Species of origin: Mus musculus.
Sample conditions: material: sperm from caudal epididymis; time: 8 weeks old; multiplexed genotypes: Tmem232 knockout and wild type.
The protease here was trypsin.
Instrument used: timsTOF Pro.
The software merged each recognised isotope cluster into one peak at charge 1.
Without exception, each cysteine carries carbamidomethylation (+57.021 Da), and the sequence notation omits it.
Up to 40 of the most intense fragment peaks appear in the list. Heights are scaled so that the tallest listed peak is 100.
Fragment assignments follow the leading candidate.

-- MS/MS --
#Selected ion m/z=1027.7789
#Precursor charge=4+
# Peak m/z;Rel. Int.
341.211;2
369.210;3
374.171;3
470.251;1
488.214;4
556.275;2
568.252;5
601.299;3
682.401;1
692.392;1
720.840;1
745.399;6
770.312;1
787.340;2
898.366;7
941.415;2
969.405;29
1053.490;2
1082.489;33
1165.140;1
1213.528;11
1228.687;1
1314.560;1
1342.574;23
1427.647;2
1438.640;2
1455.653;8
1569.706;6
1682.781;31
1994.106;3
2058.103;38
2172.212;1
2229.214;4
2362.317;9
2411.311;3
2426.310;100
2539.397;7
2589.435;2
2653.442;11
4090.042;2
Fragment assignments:
* 745.399 = y6
* 1228.687 = y10
* 2058.103 = y17
* 1165.140 = y20++
* 2426.310 = y21
* 2539.397 = y22
* 2653.442 = y23
* 568.252 = b5
* 770.312 = b7
* 898.366 = b8
* 969.405 = b9
* 1082.489 = b10
* 1213.528 = b11
* 1342.574 = b12
* 1455.653 = b13
* 1569.706 = b14
* 1682.781 = b15
* 1994.106 = y17-CH4SO
* 2362.317 = y21-CH4SO
* 2589.435 = y23-CH4SO
* 1438.640 = b13-NH3
* 941.415 = a9
* 369.210 = int LPTG
* 374.171 = int IME
* 488.214 = int MELN
Putative peptide: HLEGMSDQAIMELNLPTGIPIVYELDQNLKPTKPM[+15.9949]R 90%
Modified residues: oxidation on M35
Monoisotopic mass: 4107.0843 Da
Backbone bonds with an ion: 14 of 35
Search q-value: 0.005
Taxon: Mus musculus
Stretches of unproven order: H1-M5, S6-D7, T17-I19, P20-D26, Q27-K30, P31-R36